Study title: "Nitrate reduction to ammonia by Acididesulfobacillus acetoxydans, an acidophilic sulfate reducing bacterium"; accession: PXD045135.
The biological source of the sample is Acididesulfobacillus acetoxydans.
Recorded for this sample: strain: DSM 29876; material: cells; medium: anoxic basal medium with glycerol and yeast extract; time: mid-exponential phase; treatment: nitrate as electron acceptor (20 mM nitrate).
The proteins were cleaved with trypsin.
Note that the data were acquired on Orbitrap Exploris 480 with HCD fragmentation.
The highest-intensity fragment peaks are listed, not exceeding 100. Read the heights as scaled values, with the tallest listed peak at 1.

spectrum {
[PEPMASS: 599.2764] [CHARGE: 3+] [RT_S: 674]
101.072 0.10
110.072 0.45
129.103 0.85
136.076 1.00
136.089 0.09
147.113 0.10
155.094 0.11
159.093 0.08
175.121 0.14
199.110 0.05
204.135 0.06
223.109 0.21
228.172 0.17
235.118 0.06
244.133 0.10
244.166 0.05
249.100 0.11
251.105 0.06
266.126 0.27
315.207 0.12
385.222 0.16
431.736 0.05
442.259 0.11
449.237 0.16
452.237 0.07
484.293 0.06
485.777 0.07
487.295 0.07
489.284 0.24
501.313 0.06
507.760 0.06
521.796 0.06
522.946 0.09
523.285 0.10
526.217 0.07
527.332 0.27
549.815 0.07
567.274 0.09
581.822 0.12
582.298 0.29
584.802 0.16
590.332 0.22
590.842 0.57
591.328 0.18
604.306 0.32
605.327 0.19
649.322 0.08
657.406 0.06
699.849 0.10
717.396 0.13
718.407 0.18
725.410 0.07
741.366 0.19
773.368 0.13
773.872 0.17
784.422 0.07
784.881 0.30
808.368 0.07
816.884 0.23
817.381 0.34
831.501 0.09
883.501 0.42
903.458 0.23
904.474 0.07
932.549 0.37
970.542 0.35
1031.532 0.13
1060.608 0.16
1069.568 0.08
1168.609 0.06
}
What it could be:
#1 YSM(ox)TEHQWIDGKER (secure)
Calculated monoisotopic mass: 1794.7995 Da | Observed mass: 1794.807 Da
Labelled peaks: 175.12 [y1 +R] | 489.28 [y4 +GKE] | 604.31 [y5 +D] | 717.40 [y6 +I] | 452.24 [y7^2 +W] | 1031.53 [y8 +Q] | 1168.61 [y9 +H] | 584.80 [y9^2] | 649.32 [y10^2 +E] | 699.85 [y11^2 +T] | 773.37 [y12^2 +M(ox)] | 816.88 [y13^2 +S] | 251.11 [b2 +YS] | 507.76 [y8-NH3^2] | 741.37 [y12-CH4SO^2] | 784.88 [y13-CH4SO^2] | 808.37 [y13-NH3^2] | 223.11 [a2] | 101.07 [immonium Q] | 110.07 [immonium H] | 136.08 [immonium Y] | 159.09 [immonium W] | 773.87 [y12^2 M+1] | 817.38 [y13^2 M+1]
Likely interfering peptide: HQTLLGVTGSGK, 2+, precursor 599.33. Ions: 147.11 [y1] | 204.14 [y2] | 266.13 [b2] | 449.24 [y5] | 605.33 [y7] | 831.50 [y9] | 932.55 [y10] | 1060.61 [y11]